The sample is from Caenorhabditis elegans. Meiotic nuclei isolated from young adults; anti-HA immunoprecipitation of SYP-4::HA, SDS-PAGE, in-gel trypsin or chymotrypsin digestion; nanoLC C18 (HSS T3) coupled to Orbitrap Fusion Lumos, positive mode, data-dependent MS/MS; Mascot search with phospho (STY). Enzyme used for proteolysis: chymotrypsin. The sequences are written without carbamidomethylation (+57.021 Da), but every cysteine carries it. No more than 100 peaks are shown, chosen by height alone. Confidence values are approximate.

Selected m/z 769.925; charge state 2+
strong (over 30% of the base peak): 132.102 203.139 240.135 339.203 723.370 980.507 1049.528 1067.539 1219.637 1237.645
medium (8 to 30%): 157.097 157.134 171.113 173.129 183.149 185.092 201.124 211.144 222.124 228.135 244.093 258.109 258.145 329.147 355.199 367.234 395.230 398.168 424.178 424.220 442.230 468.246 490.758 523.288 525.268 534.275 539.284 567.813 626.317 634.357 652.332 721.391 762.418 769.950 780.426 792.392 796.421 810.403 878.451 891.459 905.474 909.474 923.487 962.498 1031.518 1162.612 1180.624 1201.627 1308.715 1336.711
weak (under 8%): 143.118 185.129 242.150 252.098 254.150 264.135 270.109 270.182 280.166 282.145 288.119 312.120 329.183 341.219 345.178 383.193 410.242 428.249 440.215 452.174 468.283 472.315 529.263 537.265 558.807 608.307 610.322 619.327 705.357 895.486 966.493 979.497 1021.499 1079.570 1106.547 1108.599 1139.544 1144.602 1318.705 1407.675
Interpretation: EKPSPIQEASIGVAL [99%]
Modified residues: none | Theoretical neutral mass: 1537.8352 Da | Observed mass: 1537.835 Da
Annotation: y1 132.102 | int. IG-CO 143.118 | int. GV 157.097 | int. IG 171.113 | int. SI-CO 173.129 | int. PI-CO 183.149 | int. PS 185.092 | y2-H2O 185.129 | int. SI 201.124 | y2 203.139 | int. PI 211.144 | int. GVA 228.135 | b2-H2O 240.135 | int. IQ 242.150 | int. QE 258.109 | b2 258.145 | int. PSP-H2O 264.135 | int. EAS-H2O 270.109 | int. IGV 270.182 | int. PSP 282.145 | int. EAS 288.119 | int. QEA 329.147 | int. ASIG 329.183 | int. PIQ 339.203 | y4-H2O 341.219 | b3 355.199 | int. PSPI 395.230 | int. KPSP 410.242 | b4-H2O 424.220 | b4 442.230 | int. PIQE 468.246 | y5 472.315 | b9++ 490.758 | int. PSPIQ 523.288 | b10-H2O++ 525.268 | b10++ 534.275 | b5 539.284 | b12-H2O++ 610.322 | b12++ 619.327 | int. PIQEAS 626.317 | b6-H2O 634.357 | int. PSPIQE 652.332 | b7-H2O 762.418 | b7 780.426 | b8-H2O 891.459 | b8 909.474 | b9-H2O 962.498 | b9 980.507 | b10-H2O 1049.528 | b10 1067.539 | b11-H2O 1162.612 | b11 1180.624 | b12-H2O 1219.637 | b12 1237.645 | a13 1308.715 | b13-H2O 1318.705 | b13 1336.711